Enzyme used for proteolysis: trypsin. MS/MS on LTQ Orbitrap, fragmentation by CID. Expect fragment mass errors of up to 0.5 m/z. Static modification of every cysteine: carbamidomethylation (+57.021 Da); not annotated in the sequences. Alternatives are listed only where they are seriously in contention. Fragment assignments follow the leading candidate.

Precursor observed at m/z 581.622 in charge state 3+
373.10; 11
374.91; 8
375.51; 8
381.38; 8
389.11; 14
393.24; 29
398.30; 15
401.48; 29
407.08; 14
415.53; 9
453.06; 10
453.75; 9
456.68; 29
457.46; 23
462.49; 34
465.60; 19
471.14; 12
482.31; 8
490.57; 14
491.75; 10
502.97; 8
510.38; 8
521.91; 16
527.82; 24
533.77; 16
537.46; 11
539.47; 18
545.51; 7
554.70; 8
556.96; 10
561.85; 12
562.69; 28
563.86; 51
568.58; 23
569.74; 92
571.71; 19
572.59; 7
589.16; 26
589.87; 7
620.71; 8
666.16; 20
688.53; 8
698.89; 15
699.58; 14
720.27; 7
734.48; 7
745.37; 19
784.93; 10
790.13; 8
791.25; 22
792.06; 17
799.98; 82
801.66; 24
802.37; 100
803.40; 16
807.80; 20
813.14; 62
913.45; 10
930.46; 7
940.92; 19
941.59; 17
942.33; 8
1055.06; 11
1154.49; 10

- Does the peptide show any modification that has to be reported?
  The answer is no.

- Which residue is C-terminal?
  Residue: lysine (K).

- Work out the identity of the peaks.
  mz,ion
589.16,y5
688.53,y6
745.37,y7
802.37,y8
401.48,y8^2
930.46,y9
465.60,y9^2
539.47,y10^2
620.71,y11^2
698.89,y12^2
799.98,y14^2
533.77,y14^3
502.97,b5
666.16,b6
813.14,b7
407.08,b7^2
471.14,b8^2
1154.49,b11
699.58,b13^2
462.49,b8-H2O^2 or b8-NH3^2
803.40,y8 iso1

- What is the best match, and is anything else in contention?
  GSSDRYFQGGVNEAKK 0.99